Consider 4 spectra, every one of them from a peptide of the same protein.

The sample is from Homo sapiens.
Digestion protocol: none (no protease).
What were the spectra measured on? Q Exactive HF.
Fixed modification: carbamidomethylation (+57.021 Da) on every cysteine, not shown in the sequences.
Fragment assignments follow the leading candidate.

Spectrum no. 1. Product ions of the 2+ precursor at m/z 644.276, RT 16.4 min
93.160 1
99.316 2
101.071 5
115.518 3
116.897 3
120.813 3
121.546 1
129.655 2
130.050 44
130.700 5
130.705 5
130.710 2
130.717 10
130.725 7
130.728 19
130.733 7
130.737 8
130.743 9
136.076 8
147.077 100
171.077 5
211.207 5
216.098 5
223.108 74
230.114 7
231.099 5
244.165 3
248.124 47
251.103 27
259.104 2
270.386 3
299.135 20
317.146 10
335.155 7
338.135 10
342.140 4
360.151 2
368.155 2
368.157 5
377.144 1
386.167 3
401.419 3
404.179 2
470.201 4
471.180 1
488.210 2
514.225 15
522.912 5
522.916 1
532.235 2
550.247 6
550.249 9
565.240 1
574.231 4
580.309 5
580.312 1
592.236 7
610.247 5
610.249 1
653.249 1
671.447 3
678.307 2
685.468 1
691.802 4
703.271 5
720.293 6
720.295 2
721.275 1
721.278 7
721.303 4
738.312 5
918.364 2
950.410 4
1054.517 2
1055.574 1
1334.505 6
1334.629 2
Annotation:
147.077: y1 +Q
248.124: y2 +T
335.155: y3 +S
550.247: y6 +GGT
678.307: y7 +Q
950.410: y10 +GNT
251.103: b2 +SY
338.135: b3 +S
610.247: b6 +GNT
738.312: b7 +Q
130.050: y1-NH3
230.114: y2-H2O
231.099: y2-NH3
317.146: y3-H2O
532.235: y6-H2O
377.144: b4-H2O
592.236: b6-H2O
720.295: b7-H2O
721.278: b7-NH3
223.108: a2
216.098: internal NT
259.104: internal SGN
360.151: internal SGNT
101.071: Imm-Q
136.076: Imm-Y
Assignment: SYSGNTQGGTSTQ - 99%

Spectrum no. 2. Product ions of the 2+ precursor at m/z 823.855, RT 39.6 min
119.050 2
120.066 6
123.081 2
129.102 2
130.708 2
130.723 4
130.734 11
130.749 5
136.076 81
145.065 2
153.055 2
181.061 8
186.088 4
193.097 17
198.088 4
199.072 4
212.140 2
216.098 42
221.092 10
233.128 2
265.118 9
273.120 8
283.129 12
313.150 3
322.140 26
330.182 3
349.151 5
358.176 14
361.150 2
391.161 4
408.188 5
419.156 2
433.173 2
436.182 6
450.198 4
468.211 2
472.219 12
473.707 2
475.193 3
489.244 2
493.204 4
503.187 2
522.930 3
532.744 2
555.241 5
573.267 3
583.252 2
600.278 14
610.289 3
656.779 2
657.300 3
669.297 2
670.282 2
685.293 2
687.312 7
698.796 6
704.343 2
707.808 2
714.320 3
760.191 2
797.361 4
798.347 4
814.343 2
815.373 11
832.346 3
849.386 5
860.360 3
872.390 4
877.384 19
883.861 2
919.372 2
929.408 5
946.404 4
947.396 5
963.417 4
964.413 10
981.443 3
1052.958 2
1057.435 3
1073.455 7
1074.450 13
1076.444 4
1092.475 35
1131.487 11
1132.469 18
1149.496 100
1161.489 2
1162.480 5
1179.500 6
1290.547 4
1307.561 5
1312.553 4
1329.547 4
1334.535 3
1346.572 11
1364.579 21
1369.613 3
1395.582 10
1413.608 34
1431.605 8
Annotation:
120.066: y1 +T
283.129: y2 +Y
468.211: y4 +QG
555.241: y5 +S
832.346: y8 +GGY
1074.450: y10 +NQ
1431.605: y13 +PPY
216.098: b2 +SQ
313.150: b3 +P
573.267: b5 +PY
687.312: b6 +N
815.373: b7 +Q
872.390: b8 +G
929.408: b9 +G
1092.475: b10 +Y
1179.500: b11 +S
1307.561: b12 +Q
1364.579: b13 +G
265.118: y2-H2O
322.140: y3-H2O
450.198: y4-H2O
814.343: y8-H2O
1057.435: y10-NH3
1413.608: y13-H2O
198.088: b2-H2O
199.072: b2-NH3
669.297: b6-H2O
670.282: b6-NH3
797.361: b7-H2O
798.347: b7-NH3
1161.489: b11-H2O
1162.480: b11-NH3
1290.547: b12-NH3
1346.572: b13-H2O
186.088: internal QG
193.097: internal GY-CO
221.092: internal GY
273.120: internal SQG
349.151: internal QGY
358.176: internal PPY
436.182: internal GYSQ
472.219: internal PPYN
600.278: internal PPYNQ
657.300: internal PPYNQG
136.076: Imm-Y
Assignment: SQPPYNQGGYSQGYT - 99%

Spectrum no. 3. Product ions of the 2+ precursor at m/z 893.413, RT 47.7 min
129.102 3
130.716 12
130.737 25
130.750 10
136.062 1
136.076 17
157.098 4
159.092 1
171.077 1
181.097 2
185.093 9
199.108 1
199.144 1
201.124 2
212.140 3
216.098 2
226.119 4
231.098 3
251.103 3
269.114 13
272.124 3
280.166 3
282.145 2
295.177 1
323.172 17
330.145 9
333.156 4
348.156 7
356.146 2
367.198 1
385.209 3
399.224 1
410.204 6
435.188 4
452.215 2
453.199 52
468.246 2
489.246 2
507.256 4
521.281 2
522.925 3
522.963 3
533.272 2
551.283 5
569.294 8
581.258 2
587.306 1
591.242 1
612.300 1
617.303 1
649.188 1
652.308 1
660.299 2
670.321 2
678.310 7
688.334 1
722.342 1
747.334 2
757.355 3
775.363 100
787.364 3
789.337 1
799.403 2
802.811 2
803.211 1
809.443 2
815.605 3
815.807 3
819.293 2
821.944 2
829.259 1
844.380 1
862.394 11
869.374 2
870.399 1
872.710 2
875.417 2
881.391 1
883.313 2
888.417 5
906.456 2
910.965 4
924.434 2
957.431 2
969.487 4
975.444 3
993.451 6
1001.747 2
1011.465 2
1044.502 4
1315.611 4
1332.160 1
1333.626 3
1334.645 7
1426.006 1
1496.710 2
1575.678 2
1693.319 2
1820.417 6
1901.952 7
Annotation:
269.114: y2 +YS
356.146: y3 +S
453.199: y4 +P
581.258: y5 +Q
678.310: y6 +P
775.363: y7 +P
862.394: y8 +S
587.306: b6
924.434: b9 +SSY
1011.465: b10 +S
1333.626: b13 +PPQ
251.103: y2-H2O
435.188: y4-H2O
660.299: y6-H2O
757.355: y7-H2O
844.380: y8-H2O
171.077: b2-H2O
272.124: b3-H2O
569.294: b6-H2O
993.451: b10-H2O
1315.611: b13-H2O
157.098: internal SP-CO
181.097: internal TP-H2O
185.093: internal SP
199.108: internal TP
201.124: internal TV
226.119: internal PQ
282.145: internal SPP
323.172: internal PPQ
330.145: internal YSP-H2O
348.156: internal YSP
385.209: internal PTVS
399.224: internal TPTV
410.204: internal SPPQ
507.256: internal PPQPS
670.321: internal PPQPSY
136.076: Imm-Y
Assignment: TSTPTVSSYSPPQPSYS - 99%

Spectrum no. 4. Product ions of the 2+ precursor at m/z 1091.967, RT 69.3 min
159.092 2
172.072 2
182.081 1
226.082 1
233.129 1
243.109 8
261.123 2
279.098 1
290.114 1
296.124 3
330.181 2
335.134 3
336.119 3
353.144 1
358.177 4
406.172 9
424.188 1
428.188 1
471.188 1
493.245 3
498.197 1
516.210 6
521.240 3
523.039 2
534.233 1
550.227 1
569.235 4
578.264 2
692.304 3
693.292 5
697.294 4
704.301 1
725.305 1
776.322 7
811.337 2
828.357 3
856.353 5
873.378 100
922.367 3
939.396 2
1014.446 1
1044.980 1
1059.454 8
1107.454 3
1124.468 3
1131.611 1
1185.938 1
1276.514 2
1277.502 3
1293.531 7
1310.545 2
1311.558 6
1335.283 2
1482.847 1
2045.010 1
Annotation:
182.081: y1 +Y
296.124: y2 +N
353.144: y3 +G
516.210: y4 +Y
776.322: y6 +PY
873.378: y7 +P
1059.454: y8 +W
243.109: b2 +NQ
406.172: b3 +Y
569.235: b4 +Y
697.294: b5 +Q
811.337: b6 +N
939.396: b7 +Q
1124.468: b9 +GQ
1310.545: b10 +W
279.098: y2-NH3
335.134: y3-H2O
336.119: y3-NH3
498.197: y4-H2O
856.353: y7-NH3
226.082: b2-NH3
922.367: b7-NH3
1107.454: b9-NH3
1293.531: b10-NH3
172.072: internal GN
233.129: internal PY-CO
261.123: internal PY
358.177: internal PPY
424.188: internal PYY
428.188: internal QNQG
521.240: internal PPYY
534.233: internal YQNQ
578.264: internal PPYYG
692.304: internal PPYYGN
159.092: Imm-W
Assignment: NQYYQNQGQWPPYYGNY - 99%

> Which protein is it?
Heterogeneous nuclear ribonucleoprotein U-like protein 1 (HNRNPUL1, Q9BUJ2).

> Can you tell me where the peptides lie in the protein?
TSTPTVSSYSPPQPSYS (742-758), SQPPYNQGGYSQGYT (758-772), NQYYQNQGQWPPYYGNY (824-840), SYSGNTQGGTSTQ (844-856).

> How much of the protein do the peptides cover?
covered=61; length=856 residues; coverage=7%